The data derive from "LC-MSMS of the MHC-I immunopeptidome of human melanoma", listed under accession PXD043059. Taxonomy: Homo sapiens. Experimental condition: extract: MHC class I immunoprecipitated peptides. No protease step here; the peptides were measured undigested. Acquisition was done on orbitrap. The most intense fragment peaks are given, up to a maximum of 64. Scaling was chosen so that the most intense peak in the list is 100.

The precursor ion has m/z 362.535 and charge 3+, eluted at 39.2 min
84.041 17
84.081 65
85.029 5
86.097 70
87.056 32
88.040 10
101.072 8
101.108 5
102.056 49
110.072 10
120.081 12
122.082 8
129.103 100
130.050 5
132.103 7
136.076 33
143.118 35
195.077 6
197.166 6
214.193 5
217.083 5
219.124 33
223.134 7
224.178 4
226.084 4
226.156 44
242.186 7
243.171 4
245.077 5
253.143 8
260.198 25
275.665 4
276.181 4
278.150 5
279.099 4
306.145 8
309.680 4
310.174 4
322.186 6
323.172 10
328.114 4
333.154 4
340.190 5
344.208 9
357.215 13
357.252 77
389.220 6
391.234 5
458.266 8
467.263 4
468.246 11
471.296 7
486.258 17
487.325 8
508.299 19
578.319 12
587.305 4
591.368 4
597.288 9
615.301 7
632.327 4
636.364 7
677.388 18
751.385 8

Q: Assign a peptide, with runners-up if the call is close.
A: KLDEENPKI [0.99]

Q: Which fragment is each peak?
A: 84.081 [immonium K-NH3], 86.097 [immonium L/I], 87.056 [immonium N], 88.040 [immonium D], 101.108 [a1], 102.056 [immonium E], 132.103 [y1], 214.193 [a2], 224.178 [b2-H2O], 242.186 [b2], 243.171 [y2-NH3], 260.198 [y2], 340.190 [b3-NH3], 357.215 [b3], 357.252 [y3], 458.266 [a4], 468.246 [b4-H2O], 471.296 [y4], 486.258 [b4], 587.305 [a5], 597.288 [b5-H2O], 615.301 [b5]